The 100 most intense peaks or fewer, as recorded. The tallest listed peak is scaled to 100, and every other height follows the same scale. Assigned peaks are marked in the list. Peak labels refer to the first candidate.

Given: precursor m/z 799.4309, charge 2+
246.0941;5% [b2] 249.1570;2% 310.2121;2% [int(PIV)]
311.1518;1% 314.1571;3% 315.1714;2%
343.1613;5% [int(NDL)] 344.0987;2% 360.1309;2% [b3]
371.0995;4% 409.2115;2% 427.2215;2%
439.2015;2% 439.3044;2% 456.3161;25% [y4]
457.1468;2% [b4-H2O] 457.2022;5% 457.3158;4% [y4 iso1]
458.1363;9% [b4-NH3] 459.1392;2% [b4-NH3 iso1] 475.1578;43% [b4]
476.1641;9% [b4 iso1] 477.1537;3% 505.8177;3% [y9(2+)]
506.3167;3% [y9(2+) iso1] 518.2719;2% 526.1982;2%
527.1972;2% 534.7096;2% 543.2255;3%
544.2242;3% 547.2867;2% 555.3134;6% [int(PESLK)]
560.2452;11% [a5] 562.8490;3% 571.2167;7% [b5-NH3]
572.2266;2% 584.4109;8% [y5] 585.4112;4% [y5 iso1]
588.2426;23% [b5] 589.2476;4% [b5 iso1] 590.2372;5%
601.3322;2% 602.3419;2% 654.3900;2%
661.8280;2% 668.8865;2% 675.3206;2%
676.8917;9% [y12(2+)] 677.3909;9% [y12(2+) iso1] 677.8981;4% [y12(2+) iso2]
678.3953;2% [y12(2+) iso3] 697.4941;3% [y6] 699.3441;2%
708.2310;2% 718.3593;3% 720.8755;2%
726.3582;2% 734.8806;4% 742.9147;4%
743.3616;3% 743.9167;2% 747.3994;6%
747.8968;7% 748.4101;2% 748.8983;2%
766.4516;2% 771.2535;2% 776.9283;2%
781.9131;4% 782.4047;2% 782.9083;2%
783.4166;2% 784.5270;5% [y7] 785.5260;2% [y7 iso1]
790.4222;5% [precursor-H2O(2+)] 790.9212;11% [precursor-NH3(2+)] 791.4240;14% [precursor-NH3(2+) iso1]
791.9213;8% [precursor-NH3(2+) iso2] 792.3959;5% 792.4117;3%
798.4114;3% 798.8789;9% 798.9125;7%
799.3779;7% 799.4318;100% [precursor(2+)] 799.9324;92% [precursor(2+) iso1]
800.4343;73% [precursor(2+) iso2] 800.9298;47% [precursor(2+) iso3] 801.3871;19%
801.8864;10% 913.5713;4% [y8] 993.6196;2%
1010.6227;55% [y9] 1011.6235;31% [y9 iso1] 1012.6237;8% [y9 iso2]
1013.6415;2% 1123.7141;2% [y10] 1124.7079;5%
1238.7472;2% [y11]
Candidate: NMNDLPESLKPIVK
Probability correct: 0.50
Also possible: NMNDLPESIKPIVK 0.50
The I/L forms fit the peaks equally well.

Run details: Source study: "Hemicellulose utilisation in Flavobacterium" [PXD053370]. The sample is from Flavobacterium sp. F52. Sample conditions: strain: DSM2064 (UW101); material: whole cells; medium: minimal A medium with xyloglucan. The digestion used trypsin. The mass spectrometer used for acquisition was Orbitrap Fusion.